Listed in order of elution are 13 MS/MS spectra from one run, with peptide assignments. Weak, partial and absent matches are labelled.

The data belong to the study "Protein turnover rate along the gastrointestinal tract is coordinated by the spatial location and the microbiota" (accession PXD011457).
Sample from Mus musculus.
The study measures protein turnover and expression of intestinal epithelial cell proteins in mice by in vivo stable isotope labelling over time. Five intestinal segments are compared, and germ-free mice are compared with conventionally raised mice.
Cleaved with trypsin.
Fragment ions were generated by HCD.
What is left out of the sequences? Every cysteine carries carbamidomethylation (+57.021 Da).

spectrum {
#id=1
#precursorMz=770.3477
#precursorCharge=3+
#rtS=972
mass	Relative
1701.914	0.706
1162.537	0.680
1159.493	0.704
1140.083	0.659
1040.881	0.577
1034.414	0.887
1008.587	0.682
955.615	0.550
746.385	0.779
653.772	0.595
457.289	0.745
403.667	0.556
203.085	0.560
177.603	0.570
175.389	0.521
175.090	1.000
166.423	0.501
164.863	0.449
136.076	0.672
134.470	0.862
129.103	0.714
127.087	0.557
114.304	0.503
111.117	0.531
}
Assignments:
y1-H2O: 129.103
y4: 457.289
y7: 746.385
b10: 1034.414
y11: 1162.537
Matches:
1) KAMAEEDN[Deamidated]GSIGEETDSSPGRK, probability 55%

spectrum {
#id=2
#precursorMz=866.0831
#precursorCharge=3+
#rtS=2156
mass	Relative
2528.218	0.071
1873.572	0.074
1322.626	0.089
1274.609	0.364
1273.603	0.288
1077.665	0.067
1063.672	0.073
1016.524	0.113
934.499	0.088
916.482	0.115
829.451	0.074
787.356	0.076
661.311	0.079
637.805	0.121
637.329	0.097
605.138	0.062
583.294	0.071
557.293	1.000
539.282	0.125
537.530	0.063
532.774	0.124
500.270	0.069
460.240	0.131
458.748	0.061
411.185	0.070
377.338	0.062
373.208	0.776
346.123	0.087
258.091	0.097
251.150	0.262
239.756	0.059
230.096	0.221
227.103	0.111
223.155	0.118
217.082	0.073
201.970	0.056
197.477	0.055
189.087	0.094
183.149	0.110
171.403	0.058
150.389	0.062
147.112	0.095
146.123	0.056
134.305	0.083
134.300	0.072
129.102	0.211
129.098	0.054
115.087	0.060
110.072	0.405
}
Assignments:
Imm-H: 110.072
y1-H2O: 129.102
y1: 147.112
int. TS: 189.087
int. SE: 217.082
a2: 223.155
int. EP: 227.103
int. PC-CO: 230.096
b2: 251.150
int. PC: 258.091
int. SEE: 346.123
y3: 373.208
int. PSPE: 411.185
b8-H2O++: 458.748
y4: 460.240
int. IKEE: 500.270
y5-H2O: 539.282
y5: 557.293
b5: 637.329
b11++: 661.311
b7-H2O: 829.451
b8-H2O: 916.482
b8: 934.499
y10: 1016.524
y12: 1273.603
y12 13C: 1274.609
Matches:
1) HIKEEPLSEEEPCTSTAVPSPEK as its M+2 isotope, probability 90%
Share of listed intensity explained: 76%; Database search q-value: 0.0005; Species: Mus musculus

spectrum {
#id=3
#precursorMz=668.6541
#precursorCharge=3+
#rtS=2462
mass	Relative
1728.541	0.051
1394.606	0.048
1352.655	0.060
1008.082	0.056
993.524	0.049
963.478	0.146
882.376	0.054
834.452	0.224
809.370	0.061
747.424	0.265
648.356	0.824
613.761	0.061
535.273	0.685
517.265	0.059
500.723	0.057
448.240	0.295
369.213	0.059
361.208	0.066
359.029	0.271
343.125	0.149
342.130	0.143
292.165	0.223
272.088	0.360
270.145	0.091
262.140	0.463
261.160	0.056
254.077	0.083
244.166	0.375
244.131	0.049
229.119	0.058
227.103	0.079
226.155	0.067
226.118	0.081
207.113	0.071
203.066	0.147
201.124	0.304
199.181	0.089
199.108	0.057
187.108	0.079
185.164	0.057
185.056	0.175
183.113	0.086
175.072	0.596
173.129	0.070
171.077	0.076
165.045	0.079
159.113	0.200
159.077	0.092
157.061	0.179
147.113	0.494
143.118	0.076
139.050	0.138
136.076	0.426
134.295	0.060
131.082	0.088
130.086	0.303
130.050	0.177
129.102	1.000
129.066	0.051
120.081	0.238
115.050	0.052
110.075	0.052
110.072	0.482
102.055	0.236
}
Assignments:
Imm-E: 102.055
y1-H2O: 129.102
y1-NH3: 130.086
int. SA-CO: 131.082
Imm-Y: 136.076
y1: 147.113
int. SA: 159.077
int. SV-CO: 159.113
int. LS-CO: 173.129
a2: 175.072
int. LS-H2O: 183.113
b2-H2O: 185.056
int. SV: 187.108
int. LS: 201.124
b2: 203.066
y2-H2O: 244.131
y2: 262.140
b3-H2O: 272.088
int. YK: 292.165
b4-H2O: 343.125
y3: 361.208
y4: 448.240
y5-H2O: 517.265
y5: 535.273
y6: 648.356
y7: 747.424
y8: 834.452
b8: 882.376
Matches:
1) DSSAYKTEEGTSVLSSVDK as its M+1 isotope, probability 99%
Share of listed intensity explained: 67%; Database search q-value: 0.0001; Species: Mus musculus

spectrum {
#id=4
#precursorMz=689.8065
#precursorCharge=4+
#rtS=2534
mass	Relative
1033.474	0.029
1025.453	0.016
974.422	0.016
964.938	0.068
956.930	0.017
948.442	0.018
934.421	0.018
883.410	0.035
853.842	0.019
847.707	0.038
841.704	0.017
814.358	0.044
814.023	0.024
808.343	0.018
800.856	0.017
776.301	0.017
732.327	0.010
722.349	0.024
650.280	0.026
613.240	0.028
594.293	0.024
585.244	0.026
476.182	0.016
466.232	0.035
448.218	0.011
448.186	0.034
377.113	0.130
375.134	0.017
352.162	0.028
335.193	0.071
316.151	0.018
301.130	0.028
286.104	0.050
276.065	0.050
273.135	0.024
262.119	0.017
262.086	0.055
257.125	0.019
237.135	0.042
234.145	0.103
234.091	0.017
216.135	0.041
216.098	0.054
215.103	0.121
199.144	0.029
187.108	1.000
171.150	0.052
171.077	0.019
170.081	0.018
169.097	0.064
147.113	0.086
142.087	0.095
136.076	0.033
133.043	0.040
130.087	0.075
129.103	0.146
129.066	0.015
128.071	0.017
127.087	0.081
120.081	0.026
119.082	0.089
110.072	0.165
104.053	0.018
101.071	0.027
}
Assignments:
Imm-Q: 101.071
Imm-M: 104.053
Imm-H: 110.072
y1-H2O: 129.103
y1-NH3: 130.087
Imm-C(cam): 133.043
Imm-Y: 136.076
y1: 147.113
a2: 187.108
b2: 215.103
y2-H2O: 216.135
int. TC-CO: 234.091
y2: 234.145
int. VH: 237.135
int. QQ: 257.125
int. TC: 262.086
int. HY-CO: 273.135
int. CD: 276.065
int. HY: 301.130
b3: 316.151
y3: 335.193
int. DVH: 352.162
int. CDV: 375.134
int. TCD: 377.113
a4: 448.186
y4-H2O: 448.218
y4: 466.232
b4: 476.182
y5: 594.293
y6: 722.349
y19+++: 814.023
y19+++ 13C: 814.358
y20+++: 847.707
y14++: 883.410
y15++: 964.938
y16++: 1033.474
Matches:
1) DVTCDVHYENYRAHCIQQMTSK as its M+1 isotope, probability 99%
Share of listed intensity explained: 75%; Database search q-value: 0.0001

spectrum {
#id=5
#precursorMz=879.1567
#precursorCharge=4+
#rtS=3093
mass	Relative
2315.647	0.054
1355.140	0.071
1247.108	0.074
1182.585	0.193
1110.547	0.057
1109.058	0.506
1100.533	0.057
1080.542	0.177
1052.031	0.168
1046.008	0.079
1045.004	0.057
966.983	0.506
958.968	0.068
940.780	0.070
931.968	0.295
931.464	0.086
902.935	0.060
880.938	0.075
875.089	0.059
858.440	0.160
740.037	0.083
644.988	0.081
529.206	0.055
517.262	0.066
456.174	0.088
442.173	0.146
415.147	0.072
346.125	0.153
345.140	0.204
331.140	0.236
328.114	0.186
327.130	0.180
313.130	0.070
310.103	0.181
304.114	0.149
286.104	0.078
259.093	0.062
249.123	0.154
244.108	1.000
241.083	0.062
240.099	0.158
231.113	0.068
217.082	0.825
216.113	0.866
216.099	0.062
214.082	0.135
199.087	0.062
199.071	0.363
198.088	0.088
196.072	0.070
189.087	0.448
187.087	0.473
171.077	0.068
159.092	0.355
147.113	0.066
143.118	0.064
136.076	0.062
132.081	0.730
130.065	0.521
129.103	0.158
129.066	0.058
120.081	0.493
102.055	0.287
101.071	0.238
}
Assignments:
Imm-Q: 101.071
Imm-E: 102.055
Imm-F: 120.081
y1-H2O: 129.103
y1: 147.113
Imm-W: 159.092
int. SE-CO: 189.087
int. QS-H2O: 198.088
int. SE-H2O: 199.071
int. QS: 216.099
a2: 216.113
int. SE: 217.082
int. EE-H2O: 241.083
b2: 244.108
int. EE: 259.093
int. SES-H2O: 286.104
int. SES: 304.114
b3-H2O: 313.130
int. SEQ-H2O: 327.130
int. ESE-H2O: 328.114
b3: 331.140
int. SEQ: 345.140
int. ESE: 346.125
b4-H2O: 442.173
y5: 517.262
b5-H2O: 529.206
y17+++: 644.988
y8: 858.440
y15++: 880.938
y16++: 931.464
y16++ 13C: 931.968
y17++: 966.983
y19++: 1052.031
y20++: 1080.542
y21-NH3++: 1100.533
y21++: 1109.058
y22++: 1182.585
y23++: 1247.108
y25++: 1355.140
Matches:
1) GWSESEQSEEFGGGIATMERKQTENARPSGEK as its M+1 isotope, probability 90%
Share of listed intensity explained: 72%; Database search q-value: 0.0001; Species: Mus musculus

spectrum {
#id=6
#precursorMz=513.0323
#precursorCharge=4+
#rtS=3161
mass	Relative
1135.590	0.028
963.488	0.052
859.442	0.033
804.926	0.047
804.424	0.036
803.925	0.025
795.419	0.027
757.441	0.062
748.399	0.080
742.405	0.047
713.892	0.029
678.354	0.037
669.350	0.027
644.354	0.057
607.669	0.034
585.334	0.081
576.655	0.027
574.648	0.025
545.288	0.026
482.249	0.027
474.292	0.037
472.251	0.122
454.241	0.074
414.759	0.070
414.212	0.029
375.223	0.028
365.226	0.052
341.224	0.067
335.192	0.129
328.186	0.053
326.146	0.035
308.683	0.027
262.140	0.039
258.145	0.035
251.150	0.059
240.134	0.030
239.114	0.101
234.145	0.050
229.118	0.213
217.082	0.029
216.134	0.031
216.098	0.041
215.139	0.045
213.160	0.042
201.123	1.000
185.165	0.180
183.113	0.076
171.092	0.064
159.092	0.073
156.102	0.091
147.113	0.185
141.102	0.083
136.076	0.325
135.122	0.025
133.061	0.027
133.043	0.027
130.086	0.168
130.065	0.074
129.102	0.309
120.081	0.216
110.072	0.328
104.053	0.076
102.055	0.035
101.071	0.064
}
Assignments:
Imm-Q: 101.071
Imm-E: 102.055
Imm-M: 104.053
Imm-H: 110.072
y1-H2O: 129.102
y1-NH3: 130.086
Imm-Y: 136.076
y1: 147.113
y3-H2O++: 159.092
int. IV-CO: 185.165
a2: 201.123
int. IV: 213.160
int. SQ: 216.098
y2-H2O: 216.134
b2: 229.118
y2: 234.145
int. HT: 239.114
int. LH: 251.150
int. HTS: 326.146
b3: 328.186
y3: 335.192
int. YLH: 414.212
y4-H2O: 454.241
y4: 472.251
y8++: 482.249
int. KREM: 545.288
y5: 585.334
y6: 748.399
y13++: 803.925
y13++ 13C: 804.424
y13++ 13C2: 804.926
y8: 963.488
Matches:
1) DIVIKREMVSQYLHTSK as its M+2 isotope, probability 99%
Share of listed intensity explained: 72%; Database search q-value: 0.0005; Species: Mus musculus

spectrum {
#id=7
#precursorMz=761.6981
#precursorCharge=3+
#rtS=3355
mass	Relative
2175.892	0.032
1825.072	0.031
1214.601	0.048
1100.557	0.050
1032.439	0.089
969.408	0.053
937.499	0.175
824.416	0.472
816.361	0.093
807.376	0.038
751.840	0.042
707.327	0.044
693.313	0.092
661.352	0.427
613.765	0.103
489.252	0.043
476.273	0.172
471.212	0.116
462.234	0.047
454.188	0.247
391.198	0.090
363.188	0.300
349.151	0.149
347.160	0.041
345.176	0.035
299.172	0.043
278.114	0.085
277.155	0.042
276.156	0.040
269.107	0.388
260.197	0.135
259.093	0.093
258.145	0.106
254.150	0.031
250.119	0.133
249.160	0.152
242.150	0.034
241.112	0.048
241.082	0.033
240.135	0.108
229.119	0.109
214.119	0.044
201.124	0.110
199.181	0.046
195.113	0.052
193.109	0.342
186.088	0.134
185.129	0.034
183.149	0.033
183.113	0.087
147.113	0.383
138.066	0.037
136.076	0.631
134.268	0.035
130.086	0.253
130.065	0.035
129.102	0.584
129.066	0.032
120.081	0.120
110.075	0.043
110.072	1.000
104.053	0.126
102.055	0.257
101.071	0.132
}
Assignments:
Imm-Q: 101.071
Imm-E: 102.055
Imm-M: 104.053
Imm-H: 110.072
y1-H2O: 129.102
y1-NH3: 130.086
Imm-Y: 136.076
y1: 147.113
int. LS-H2O: 183.113
int. GQ: 186.088
int. LS: 201.124
int. VN: 214.119
int. EV: 229.119
int. EE-H2O: 241.082
a2: 241.112
int. QL: 242.150
int. YL-CO: 249.160
int. NY-CO: 250.119
y2-H2O: 258.145
int. EE: 259.093
b2: 269.107
y2: 276.156
int. YL: 277.155
int. NY: 278.114
int. GQL: 299.172
y3-H2O: 345.176
b6-H2O++: 347.160
int. YGQ: 349.151
y3: 363.188
int. NYL: 391.198
b4: 454.188
int. LYGQ: 462.234
y4: 476.273
y6: 661.352
b6-H2O: 693.313
y7: 824.416
y8: 937.499
b8: 969.408
y9: 1100.557
y10: 1214.601
Matches:
1) HMGQKEEEVNYLYGQLSEK as its M+1 isotope, probability 99%
Share of listed intensity explained: 81%; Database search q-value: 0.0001; Species: Mus musculus

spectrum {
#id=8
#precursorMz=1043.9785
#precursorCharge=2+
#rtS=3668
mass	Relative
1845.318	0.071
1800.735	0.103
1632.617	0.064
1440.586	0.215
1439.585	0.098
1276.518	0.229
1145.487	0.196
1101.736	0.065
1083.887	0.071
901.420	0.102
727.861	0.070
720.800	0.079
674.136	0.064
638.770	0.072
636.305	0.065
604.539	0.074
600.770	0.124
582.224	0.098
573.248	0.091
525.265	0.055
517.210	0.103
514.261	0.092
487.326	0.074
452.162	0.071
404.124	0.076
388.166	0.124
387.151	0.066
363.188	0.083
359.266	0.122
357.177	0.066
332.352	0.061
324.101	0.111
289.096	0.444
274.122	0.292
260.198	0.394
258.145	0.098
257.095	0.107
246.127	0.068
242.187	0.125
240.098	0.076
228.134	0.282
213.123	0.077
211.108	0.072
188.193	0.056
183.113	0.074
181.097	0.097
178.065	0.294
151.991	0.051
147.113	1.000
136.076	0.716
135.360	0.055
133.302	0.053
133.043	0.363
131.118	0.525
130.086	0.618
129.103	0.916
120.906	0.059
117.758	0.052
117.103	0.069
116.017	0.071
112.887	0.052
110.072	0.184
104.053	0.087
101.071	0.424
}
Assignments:
Imm-Q: 101.071
Imm-M: 104.053
y1-H2O: 129.103
y1-NH3: 130.086
Imm-C(cam): 133.043
Imm-Y: 136.076
y1: 147.113
y2-H2O: 242.187
a2: 246.127
y2: 260.198
b2: 274.122
y3: 359.266
int. CQV: 388.166
int. CQD: 404.124
int. YCQ: 452.162
y4: 487.326
int. LRDE: 514.261
b4: 517.210
b9++: 573.248
b10++: 638.770
y11++: 727.861
b7: 901.420
b9: 1145.487
b10: 1276.518
b11: 1439.585
b11 13C: 1440.586
Matches:
1) LCQDDLRDEMYCQVIK as its M+1 isotope, probability 99%
Share of listed intensity explained: 62%; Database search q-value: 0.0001; Species: Mus musculus

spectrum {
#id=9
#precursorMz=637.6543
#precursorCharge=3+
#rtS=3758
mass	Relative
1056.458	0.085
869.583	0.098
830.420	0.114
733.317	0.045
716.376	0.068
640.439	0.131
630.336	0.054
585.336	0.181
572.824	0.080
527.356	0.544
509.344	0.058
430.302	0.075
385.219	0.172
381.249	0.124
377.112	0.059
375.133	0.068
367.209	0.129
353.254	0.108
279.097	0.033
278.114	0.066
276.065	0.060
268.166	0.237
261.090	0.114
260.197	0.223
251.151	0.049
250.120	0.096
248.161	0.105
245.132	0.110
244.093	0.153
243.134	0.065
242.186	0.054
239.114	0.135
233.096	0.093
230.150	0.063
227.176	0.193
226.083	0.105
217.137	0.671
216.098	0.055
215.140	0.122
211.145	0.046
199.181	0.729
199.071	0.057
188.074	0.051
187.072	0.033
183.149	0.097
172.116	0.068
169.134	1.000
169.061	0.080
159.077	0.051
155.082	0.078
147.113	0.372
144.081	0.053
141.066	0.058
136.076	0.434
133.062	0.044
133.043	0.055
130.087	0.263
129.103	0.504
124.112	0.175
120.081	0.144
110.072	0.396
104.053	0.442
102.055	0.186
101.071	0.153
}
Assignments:
Imm-E: 102.055
Imm-M: 104.053
y1-H2O: 129.103
y1-NH3: 130.087
Imm-C(cam): 133.043
Imm-Y: 136.076
y1: 147.113
a2: 217.137
y2-H2O: 242.186
b2: 245.132
y2: 260.197
int. LPG: 268.166
int. MEN: 375.133
int. CDT: 377.112
int. LPGL: 381.249
y4: 430.302
y5: 527.356
y10++: 572.824
y11++: 630.336
y6: 640.439
y8: 869.583
Matches:
1) IMENYDCDTKLPGLLK as its M+1 isotope, probability 99%
Share of listed intensity explained: 45%; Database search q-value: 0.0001; Species: Mus musculus

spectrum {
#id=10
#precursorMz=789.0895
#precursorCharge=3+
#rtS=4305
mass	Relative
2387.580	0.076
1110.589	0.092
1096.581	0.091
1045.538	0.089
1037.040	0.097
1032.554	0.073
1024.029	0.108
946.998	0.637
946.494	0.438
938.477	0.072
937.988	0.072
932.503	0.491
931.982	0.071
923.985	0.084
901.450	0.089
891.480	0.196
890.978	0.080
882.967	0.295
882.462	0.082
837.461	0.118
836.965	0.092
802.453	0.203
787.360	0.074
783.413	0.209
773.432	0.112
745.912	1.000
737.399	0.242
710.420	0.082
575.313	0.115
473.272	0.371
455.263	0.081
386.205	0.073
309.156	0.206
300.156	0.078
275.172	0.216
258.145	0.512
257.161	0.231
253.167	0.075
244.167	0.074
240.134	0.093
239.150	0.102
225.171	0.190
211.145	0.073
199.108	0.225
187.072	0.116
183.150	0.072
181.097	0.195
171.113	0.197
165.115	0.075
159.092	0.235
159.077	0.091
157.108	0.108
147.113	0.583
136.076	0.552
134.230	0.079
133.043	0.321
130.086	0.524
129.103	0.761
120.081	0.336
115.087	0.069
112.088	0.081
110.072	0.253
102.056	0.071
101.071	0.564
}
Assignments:
Imm-Q: 101.071
Imm-R-NH3: 112.088
y1-H2O: 129.103
y1-NH3: 130.086
Imm-C(cam): 133.043
Imm-Y: 136.076
y1: 147.113
int. PT-CO: 171.113
int. PT-H2O: 181.097
int. PT: 199.108
b2-NH3: 253.167
y2-H2O: 257.161
y2-NH3: 258.145
y2: 275.172
y4-H2O: 455.263
y4: 473.272
b10++: 575.313
b13-NH3++: 737.399
b13++: 745.912
b7: 773.432
b14++: 802.453
b15++: 882.462
b15++ 13C: 882.967
b16-NH3++: 937.988
b16++: 946.494
b16++ 13C: 946.998
b18-NH3++: 1037.040
b18++: 1045.538
Matches:
1) RLYPGSVYGRLIDLCQPTQK as its M+1 isotope, probability 90%
Share of listed intensity explained: 66%; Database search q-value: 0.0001; Species: Mus musculus

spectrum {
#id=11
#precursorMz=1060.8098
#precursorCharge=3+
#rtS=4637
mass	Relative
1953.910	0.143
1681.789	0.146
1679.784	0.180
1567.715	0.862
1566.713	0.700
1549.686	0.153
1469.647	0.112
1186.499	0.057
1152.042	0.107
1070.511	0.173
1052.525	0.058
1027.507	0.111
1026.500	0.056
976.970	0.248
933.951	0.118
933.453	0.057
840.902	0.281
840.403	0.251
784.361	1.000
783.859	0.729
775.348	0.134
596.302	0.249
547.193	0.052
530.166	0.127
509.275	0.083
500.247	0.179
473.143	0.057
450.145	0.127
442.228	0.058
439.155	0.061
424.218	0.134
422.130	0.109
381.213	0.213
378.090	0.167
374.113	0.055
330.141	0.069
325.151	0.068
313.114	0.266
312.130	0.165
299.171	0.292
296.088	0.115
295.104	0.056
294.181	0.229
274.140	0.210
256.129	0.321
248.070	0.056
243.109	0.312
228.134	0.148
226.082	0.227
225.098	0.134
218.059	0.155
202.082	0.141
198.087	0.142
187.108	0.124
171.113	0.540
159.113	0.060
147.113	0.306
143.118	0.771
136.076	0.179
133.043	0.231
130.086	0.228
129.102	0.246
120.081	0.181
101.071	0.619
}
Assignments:
Imm-Q: 101.071
Imm-F: 120.081
y1-H2O: 129.102
y1-NH3: 130.086
Imm-C(cam): 133.043
Imm-Y: 136.076
a2: 143.118
y1: 147.113
int. SV-CO: 159.113
b2: 171.113
int. SV: 187.108
int. NS: 202.082
int. CG: 218.059
int. VQ: 228.134
int. QN: 243.109
int. SC: 248.070
int. SVS-H2O: 256.129
int. SVS: 274.140
y2: 294.181
b3: 299.171
int. QNS-H2O: 312.130
int. QNS: 330.141
int. CGC: 378.090
y3: 381.213
b5: 500.247
y5: 509.275
y6: 596.302
y14-NH3++: 775.348
y14++: 783.859
y14++ 13C: 784.361
y15++: 840.403
y15++ 13C: 840.902
y17++: 933.453
y17++ 13C: 933.951
y18++: 976.970
y19++: 1026.500
y9: 1052.525
y13: 1469.647
y14-NH3: 1549.686
y14: 1566.713
y14 13C: 1567.715
y15: 1679.784
Matches:
1) AVQNSCGCYSVSSVLPGCAERWNSGASFK as its M+2 isotope, probability 98%
Share of listed intensity explained: 82%; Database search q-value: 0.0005

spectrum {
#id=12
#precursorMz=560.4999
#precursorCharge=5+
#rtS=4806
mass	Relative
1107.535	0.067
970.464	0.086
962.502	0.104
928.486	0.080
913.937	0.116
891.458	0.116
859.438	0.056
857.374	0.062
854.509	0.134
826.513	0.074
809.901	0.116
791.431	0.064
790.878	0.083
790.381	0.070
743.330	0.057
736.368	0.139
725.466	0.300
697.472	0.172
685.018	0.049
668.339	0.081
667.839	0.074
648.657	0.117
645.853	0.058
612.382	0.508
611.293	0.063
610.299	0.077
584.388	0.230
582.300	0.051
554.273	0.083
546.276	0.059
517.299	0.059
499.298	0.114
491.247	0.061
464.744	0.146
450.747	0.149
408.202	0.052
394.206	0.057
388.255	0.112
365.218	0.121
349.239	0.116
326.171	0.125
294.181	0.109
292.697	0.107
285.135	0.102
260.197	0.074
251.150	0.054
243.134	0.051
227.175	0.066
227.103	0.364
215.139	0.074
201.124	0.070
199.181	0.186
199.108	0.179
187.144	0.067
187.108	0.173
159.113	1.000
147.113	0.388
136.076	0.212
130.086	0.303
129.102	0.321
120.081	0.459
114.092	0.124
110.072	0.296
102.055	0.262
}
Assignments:
Imm-E: 102.055
Imm-H: 110.072
Imm-F: 120.081
y1-H2O: 129.102
y1-NH3: 130.086
y1: 147.113
a2: 187.144
b2: 215.139
y2: 294.181
int. PEV: 326.171
y3: 365.218
y13+++: 491.247
b5: 499.298
y10++: 554.273
a6: 584.388
int. PEVFH: 610.299
y11++: 611.293
b6: 612.382
y17+++: 648.657
y12++: 667.839
y12++ 13C: 668.339
a7: 697.472
b7: 725.466
y13++: 736.368
y14++: 809.901
a8: 826.513
b8: 854.509
y15++: 859.438
y10: 1107.535
Matches:
1) TLRAGLLEPEVFHLNPARSDTDAFK as its M+1 isotope, probability 99%
Share of listed intensity explained: 53%; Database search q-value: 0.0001; Species: Mus musculus

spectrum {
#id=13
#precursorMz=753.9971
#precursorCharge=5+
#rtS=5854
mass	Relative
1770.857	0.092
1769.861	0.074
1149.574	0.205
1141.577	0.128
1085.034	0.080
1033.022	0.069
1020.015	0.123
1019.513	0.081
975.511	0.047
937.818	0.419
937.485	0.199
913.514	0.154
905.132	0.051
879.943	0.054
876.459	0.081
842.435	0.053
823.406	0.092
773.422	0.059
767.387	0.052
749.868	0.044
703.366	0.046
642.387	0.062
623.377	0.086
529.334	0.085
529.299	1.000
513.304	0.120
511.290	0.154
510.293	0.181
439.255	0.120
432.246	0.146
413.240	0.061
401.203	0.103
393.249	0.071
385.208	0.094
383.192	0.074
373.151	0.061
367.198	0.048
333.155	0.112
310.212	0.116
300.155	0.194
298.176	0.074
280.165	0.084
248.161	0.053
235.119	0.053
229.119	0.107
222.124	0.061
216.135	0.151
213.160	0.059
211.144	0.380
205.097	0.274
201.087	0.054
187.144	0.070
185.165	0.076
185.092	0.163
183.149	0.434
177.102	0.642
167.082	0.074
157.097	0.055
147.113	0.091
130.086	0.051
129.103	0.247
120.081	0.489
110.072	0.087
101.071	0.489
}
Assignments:
Imm-Q: 101.071
Imm-H: 110.072
Imm-F: 120.081
y1-H2O: 129.103
y1-NH3: 130.086
y1: 147.113
a2: 177.102
b2: 205.097
y2: 248.161
int. LPS-H2O: 280.165
int. LPS: 298.176
int. VEA: 300.155
int. PLV: 310.212
b3: 333.155
int. PPST: 383.192
int. PSIS: 385.208
int. LVEA: 413.240
y4: 432.246
int. PLVE: 439.255
int. PLVEA: 510.293
y5-H2O: 511.290
int. PSISK: 513.304
y5: 529.299
int. PLVEAL: 623.377
y6: 642.387
y7: 773.422
b8: 842.435
y25+++: 905.132
y26+++: 937.485
y26+++ 13C: 937.818
y21++: 1149.574
Matches:
1) GFQPLVEALPSISKPHSTSTVRESSLQDMLPPSTK as its M+1 isotope, probability 90%
Share of listed intensity explained: 65%; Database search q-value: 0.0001